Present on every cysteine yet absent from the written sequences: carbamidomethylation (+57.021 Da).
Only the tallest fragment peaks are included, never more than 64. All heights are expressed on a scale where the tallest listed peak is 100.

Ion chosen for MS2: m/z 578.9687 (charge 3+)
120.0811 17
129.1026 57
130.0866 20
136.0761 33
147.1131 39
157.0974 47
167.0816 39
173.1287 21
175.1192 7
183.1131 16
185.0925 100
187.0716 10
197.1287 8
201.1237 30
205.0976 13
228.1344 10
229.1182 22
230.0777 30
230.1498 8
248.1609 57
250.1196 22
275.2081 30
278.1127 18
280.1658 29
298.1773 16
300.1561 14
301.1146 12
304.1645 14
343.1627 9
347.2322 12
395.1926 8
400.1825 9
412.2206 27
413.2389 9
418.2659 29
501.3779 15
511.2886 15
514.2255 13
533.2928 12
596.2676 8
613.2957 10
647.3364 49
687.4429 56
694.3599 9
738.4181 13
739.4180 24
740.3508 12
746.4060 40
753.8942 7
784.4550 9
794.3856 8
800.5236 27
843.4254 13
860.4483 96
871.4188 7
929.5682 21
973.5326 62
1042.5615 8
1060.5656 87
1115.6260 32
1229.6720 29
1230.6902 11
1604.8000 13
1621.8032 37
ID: IDNYNGEELGELIKK, near certain, 99%
Mass error: +0.4 ppm
Matched intensity: 32%
Cleavages seen: 11 of 14
Observed mass: 1733.884 Da
Order taken from the database: G6-E7, G10-E11
Annotation: 129.1026 y1-H2O, 687.4429 y6, 147.1131 y1, 1621.8032 y14, 136.0761 imm. Y, 1115.6260 y10, 275.2081 y2, 201.1237 a2, 1229.6720 y11, 800.5236 y7, 229.1182 b2, 929.5682 y8, 130.0866 y1-NH3, 501.3779 y4, 300.1561 int ELG, 1604.8000 y14-NH3, 301.1146 int NGE, 413.2389 int LGEL, 343.1627 b3, 753.8942 y13++

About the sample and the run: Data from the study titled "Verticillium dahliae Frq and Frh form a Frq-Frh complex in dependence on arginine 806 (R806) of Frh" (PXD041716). The material is from Verticillium dahliae JR2. Experimental condition: strain: JR2; material: mycelium; medium: simulated xylem medium; time: 2 days; extract: GFP pull-down eluate. Enzyme used for proteolysis: trypsin. Run on Q Exactive HF. Processing: isotope clusters collapsed and converted to charge 1; other peaks left as measured.